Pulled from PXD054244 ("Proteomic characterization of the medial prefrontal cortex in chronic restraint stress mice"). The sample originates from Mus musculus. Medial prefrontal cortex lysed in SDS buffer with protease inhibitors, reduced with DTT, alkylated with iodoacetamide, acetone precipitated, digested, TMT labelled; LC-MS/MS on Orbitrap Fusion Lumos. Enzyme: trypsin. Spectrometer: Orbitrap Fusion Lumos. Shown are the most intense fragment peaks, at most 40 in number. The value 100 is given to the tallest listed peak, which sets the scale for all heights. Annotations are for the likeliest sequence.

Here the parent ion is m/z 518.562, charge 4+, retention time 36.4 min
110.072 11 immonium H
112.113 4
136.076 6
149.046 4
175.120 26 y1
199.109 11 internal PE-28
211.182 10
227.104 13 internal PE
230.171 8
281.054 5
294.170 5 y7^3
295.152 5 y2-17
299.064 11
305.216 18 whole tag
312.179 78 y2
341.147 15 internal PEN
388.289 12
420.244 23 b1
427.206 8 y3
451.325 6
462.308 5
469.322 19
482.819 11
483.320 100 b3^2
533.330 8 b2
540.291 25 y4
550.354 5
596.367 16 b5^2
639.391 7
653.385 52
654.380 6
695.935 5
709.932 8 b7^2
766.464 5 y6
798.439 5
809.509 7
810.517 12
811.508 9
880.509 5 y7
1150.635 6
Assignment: [TMTpro]-DLK[TMTpro]PENLILDHR
Reliability: high
Mods: a TMTpro tag on the N-terminus and a TMTpro tag on K3
Calculated mass: 2070.2083 Da
Matched intensity: 64%
Order not shown by the fragments: P4-E5